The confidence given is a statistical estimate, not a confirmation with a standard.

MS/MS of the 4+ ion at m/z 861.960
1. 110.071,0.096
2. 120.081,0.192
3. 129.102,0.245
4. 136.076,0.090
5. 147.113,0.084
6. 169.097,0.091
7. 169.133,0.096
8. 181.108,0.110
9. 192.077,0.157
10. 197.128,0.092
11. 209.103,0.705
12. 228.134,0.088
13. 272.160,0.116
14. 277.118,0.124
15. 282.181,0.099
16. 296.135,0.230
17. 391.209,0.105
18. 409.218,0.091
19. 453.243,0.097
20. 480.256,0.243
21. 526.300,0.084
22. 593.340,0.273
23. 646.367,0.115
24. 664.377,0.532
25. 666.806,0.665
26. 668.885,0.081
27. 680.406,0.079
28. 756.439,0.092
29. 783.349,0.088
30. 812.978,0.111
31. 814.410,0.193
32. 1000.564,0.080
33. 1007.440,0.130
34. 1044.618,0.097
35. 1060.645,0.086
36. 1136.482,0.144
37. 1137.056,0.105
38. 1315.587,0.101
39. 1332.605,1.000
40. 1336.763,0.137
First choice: unknown

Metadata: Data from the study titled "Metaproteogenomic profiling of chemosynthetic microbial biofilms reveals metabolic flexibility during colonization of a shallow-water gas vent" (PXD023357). Recorded for this sample: organism: microbial mat metagenome (Epsilon- and Gammaproteobacteria); material: filamentous microbial biofilm; setting: shallow-water marine gas vent, about 3 m depth; extract: total protein, Laemmli buffer and urea, in-gel trypsin digest; method: label-free nanoLC-MS/MS, C18, Q Exactive HF, data-dependent acquisition. The proteins were cleaved with trypsin.